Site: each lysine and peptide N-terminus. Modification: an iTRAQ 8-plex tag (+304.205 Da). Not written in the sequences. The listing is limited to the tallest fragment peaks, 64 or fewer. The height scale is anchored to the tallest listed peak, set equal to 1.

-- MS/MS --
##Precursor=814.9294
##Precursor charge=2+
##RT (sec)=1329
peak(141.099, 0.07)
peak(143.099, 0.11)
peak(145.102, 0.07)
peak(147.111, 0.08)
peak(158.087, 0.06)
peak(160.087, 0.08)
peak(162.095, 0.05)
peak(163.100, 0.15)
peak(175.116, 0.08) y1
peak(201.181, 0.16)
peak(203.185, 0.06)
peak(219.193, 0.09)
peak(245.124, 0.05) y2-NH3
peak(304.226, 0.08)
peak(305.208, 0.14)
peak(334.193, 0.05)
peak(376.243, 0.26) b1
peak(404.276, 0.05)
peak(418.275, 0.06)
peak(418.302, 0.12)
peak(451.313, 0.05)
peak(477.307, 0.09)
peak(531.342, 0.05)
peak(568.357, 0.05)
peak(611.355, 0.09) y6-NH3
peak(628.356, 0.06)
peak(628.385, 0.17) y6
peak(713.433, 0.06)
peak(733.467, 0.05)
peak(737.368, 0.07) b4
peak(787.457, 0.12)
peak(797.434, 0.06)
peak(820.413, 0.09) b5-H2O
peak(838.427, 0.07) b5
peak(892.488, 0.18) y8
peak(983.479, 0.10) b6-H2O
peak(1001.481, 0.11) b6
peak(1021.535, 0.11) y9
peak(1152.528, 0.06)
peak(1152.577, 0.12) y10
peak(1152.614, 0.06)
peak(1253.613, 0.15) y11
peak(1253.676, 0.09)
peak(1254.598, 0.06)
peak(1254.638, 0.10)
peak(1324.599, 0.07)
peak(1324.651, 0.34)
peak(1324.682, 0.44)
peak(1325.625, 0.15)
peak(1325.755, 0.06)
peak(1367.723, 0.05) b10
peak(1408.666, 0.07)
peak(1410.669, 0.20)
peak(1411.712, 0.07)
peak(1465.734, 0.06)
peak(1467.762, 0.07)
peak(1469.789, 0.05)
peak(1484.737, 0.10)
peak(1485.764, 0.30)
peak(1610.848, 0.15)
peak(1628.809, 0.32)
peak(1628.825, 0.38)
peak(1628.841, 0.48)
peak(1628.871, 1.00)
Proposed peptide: ATMETYPGLVSR
Conf.: almost certain, 99%
Backbone bonds with an ion: 8 of 11 | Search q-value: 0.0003 | Protein's organism: Thermococcus eurythermalis | Order not fixed by the main ion series: P7-V10

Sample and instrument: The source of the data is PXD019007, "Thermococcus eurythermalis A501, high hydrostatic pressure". Sampled organism(s): Thermococcus eurythermalis. Quantitative proteomics of the hyperthermophilic, piezophilic archaeon Thermococcus eurythermalis A501 under extreme stresses, here high hydrostatic pressure. Cells grown at 40 MPa (at 85°C and 95°C) were compared with the optimal condition (85°C, pH 7, 2.3% NaCl, 10 MPa), using quadruplicate cultures and 8-plex iTRAQ labelling. Sample details: strain: A501; material: cells; medium: Thermococcales rich medium; genome: CP008887-CP008888. The digest was prepared with trypsin. Data acquired on TripleTOF 5600.